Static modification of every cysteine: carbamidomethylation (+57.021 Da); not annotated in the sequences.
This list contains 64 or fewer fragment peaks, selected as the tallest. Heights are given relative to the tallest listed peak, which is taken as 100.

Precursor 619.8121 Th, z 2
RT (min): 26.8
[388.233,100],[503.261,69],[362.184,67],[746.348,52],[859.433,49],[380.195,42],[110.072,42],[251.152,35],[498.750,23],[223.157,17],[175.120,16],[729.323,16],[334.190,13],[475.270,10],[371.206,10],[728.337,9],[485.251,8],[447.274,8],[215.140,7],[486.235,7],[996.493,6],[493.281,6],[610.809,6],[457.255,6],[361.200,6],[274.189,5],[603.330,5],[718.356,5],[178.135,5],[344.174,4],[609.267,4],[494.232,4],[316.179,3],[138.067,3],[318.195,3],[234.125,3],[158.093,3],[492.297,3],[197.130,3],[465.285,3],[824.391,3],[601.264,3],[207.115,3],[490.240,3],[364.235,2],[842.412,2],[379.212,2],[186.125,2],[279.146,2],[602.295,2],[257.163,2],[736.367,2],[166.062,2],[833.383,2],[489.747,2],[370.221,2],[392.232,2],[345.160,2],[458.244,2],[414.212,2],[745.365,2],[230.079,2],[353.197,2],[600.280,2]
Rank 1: ELHLQDN[Deamidated]NVR (firm)
Mods: deamidation on N7 | Chemical formula: C51H83N17O19 | Calculated monoisotopic mass: 1237.6051 Da | Share of listed intensity explained: 88% | Source protein: Leucine-rich repeat transmembrane protein FLRT1 (FLRT1, Q9NZU1) | Neutral mass: 1237.610 Da
What each peak is: {"110.07": "imm. H", "158.09": "y1-NH3", "175.12": "y1", "215.14": "a2", "223.16": "internal LH-CO", "230.08": "internal N[Deamidated]N", "251.15": "internal LH", "257.16": "y2-NH3", "274.19": "y2", "362.18": "b3-H2O", "364.24": "internal LHL", "370.22": "y3-H2O", "371.21": "y3-NH3", "379.21": "internal HLQ", "380.20": "b3", "388.23": "y3", "465.29": "a4", "475.27": "b4-H2O", "485.25": "y4-H2O", "486.24": "y4-NH3", "489.75": "y8-H2O++", "490.24": "y8-NH3++", "492.30": "internal LHLQ", "493.28": "b4", "498.75": "y8++", "503.26": "y4", "600.28": "y5-H2O", "601.26": "y5-NH3", "603.33": "b5-H2O", "610.81": "parent-H2O++", "718.36": "b6-H2O", "728.34": "y6-H2O", "729.32": "y6-NH3", "736.37": "b6", "746.35": "y6", "833.38": "b7-H2O", "842.41": "y7-NH3", "859.43": "y7", "996.49": "y8"}

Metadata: Sample from Homo sapiens. The digesting enzyme was trypsin. Fragmented using HCD.